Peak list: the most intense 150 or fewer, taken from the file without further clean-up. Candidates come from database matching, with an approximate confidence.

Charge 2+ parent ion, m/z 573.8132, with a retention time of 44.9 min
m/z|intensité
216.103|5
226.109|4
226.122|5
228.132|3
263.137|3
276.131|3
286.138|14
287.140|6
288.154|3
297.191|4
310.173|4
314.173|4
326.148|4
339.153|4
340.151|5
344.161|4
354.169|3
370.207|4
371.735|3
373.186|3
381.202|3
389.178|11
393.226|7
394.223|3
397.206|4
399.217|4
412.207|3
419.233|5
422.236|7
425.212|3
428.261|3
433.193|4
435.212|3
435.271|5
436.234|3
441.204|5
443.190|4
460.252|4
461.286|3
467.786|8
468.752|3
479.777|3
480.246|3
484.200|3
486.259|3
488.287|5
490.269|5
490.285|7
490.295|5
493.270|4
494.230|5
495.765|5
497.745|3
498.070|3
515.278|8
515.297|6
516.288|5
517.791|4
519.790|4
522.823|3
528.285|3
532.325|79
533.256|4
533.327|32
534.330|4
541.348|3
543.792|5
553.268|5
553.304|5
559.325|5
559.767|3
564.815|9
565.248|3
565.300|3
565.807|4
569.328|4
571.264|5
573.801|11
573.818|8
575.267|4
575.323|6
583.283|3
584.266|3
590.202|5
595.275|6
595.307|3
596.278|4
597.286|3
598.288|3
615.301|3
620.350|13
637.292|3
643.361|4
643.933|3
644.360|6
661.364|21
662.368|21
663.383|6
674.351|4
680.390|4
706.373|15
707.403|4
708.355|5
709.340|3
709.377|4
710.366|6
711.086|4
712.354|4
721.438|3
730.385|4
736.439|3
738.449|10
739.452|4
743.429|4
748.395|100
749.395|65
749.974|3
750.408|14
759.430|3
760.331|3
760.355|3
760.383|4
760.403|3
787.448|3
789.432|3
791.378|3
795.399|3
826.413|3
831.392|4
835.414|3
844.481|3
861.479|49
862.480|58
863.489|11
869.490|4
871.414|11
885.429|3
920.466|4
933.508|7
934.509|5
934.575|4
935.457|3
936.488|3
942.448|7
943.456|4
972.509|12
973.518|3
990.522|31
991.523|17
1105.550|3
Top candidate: GVELSEPFLR, probability 0.99
Chemical formula: C52H83N13O16
Explained intensity: 37%
Backbone bonds with an ion: 7 of 9
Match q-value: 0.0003
From protein: Aspartate--tRNA ligase (aspS, A0A5C6L854)
Location: 263-272
Measured neutral mass: 1145.612 Da
Order not fixed by the main ion series: G1-V2, F8-L9
Ion assignments: 748.395 y6, 532.325 y4, 861.479 y7, 533.327 y4 13C, 990.522 y8, 661.364 y5, 991.523 y8 13C, 286.138 b3, 972.509 b9, 422.236 y7-H2O++, 515.297 y4-NH3, 287.140 b3 13C, 435.271 y3, 495.765 y8++, 565.807 precursor-NH3++ 13C, 534.330 y4 13C2, 712.354 b7, 730.385 y6-H2O, 399.217 b4, 643.361 y5-H2O, 486.259 b5, 565.300 precursor-NH3++, 973.518 b9 13C, 615.301 b6
Probable second peptide in the scan: NTAIENIFAR, 2+, precursor 574.80. Ions: 393.226 y3, 620.350 y5, 749.395 y6, 862.480 y7, 933.508 y8

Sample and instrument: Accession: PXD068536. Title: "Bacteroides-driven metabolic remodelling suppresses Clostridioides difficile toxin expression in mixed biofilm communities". This one is from Phocaeicola dorei CL02T00C15. Digestion enzyme: trypsin. MS/MS acquired on timsTOF Pro.